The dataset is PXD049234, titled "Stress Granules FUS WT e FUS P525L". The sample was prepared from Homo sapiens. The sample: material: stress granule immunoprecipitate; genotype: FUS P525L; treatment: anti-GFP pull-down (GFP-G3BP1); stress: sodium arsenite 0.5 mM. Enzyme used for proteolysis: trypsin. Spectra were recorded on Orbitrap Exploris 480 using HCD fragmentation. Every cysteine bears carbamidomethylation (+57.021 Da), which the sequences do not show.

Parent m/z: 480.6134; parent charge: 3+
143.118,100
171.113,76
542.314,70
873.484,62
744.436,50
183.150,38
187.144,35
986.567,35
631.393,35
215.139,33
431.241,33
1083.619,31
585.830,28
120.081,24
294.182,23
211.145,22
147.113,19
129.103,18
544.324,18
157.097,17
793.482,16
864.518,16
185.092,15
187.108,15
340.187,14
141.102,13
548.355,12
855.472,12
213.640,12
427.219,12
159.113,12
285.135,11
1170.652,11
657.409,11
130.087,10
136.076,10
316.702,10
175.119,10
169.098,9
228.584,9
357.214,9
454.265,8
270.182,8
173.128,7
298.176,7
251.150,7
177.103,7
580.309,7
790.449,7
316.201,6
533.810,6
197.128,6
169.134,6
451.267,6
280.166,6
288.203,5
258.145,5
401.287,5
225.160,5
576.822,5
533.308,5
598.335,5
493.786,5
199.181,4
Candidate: VAVSPLESLIHFK
Estimated confidence: confident, 99%
Modified residues: none | Elemental formula: C68H110N16O18 | Calculated mass: 1438.8184 Da | Mass error: -0.0 ppm | Bonds covered: 11 of 12 | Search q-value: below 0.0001 | Neutral mass: 1438.818 Da
Labelled peaks:
| m/z | ion |
|---|---|
| 147.113 | y(1) +K |
| 294.182 | y(2) +F |
| 431.241 | y(3) +H |
| 544.324 | y(4) +I |
| 657.409 | y(5) +L |
| 744.436 | y(6) +S |
| 873.484 | y(7) +E |
| 986.567 | y(8) +L |
| 493.786 | y(8)++ |
| 1083.619 | y(9) +P |
| 542.314 | y(9)++ |
| 1170.652 | y(10) +S |
| 585.830 | y(10)++ |
| 171.113 | b(2) +VA |
| 270.182 | b(3) +V |
| 357.214 | b(4) +S |
| 454.265 | b(5) +P |
| 129.103 | y(1)-H2O |
| 130.087 | y(1)-NH3 |
| 855.472 | y(7)-H2O |
| 533.308 | y(9)-H2O++ |
| 576.822 | y(10)-H2O++ |
| 143.118 | a(2) |
| 157.097 | int(SP-CO) |
| 159.113 | int(VS-CO) |
| 169.098 | int(VS-H2O) |
| 183.150 | int(PL-CO) |
| 185.092 | int(SP) |
| 187.108 | int(VS) |
| 211.145 | int(PL) |
| 251.150 | int(IH) |
| 258.145 | int(AVS) |
| 280.166 | int(SPL-H2O) |
| 285.135 | int(HF) |
| 298.176 | int(SPL) |
| 340.187 | int(PLE) |
| 427.219 | int(SPLE) |
| 451.267 | int(SLIH) |
| 120.081 | immonium F |
| 533.810 | y(9)-H2O++ M+1 |